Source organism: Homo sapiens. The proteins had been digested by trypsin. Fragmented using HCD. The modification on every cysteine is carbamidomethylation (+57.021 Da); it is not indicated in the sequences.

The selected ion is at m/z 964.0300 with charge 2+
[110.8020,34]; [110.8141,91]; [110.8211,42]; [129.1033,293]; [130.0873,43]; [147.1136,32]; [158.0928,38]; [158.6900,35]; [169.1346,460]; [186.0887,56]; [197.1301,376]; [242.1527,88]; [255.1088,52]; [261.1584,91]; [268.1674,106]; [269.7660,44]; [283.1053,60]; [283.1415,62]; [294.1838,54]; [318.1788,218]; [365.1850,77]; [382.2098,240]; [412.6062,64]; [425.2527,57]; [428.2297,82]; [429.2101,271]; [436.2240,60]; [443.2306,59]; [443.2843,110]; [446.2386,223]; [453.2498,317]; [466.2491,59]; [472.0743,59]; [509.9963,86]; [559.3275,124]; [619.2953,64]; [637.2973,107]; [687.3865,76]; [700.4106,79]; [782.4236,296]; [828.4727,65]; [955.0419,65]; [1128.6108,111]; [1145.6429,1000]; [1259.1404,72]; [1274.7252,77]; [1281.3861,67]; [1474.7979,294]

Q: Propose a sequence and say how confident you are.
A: PVANAGGSKPLTFQIQGNK
Probability correct: 99%

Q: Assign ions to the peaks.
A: 129.1033: y1-H2O, 130.0873: y1-NH3, 147.1136: y1, 158.0928: internal AN-CO, 169.1346: a2, 186.0887: internal AN, 197.1301: b2, 242.1527: internal QI, 261.1584: y2, 268.1674: b3, 318.1788: y3, 365.1850: b4-NH3, 382.2098: b4, 425.2527: a5, 428.2297: y4-H2O, 429.2101: y4-NH3, 436.2240: b5-NH3, 446.2386: y4, 453.2498: b5, 559.3275: y5, 637.2973: b8-NH3, 687.3865: y6, 700.4106: internal PLTFQI, 782.4236: b9, 1128.6108: y10-NH3, 1145.6429: y10, 1474.7979: y14

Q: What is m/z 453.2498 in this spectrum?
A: The ion at m/z 453.2498 is b5, corresponding to the first 5 residues (PVANA), charge 1+.

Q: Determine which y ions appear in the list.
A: y1, y2, y3, y4, y5, y6, y10 and y14.

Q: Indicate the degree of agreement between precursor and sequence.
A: The m/z should be 964.0234 in theory, so the error is +6.8 ppm.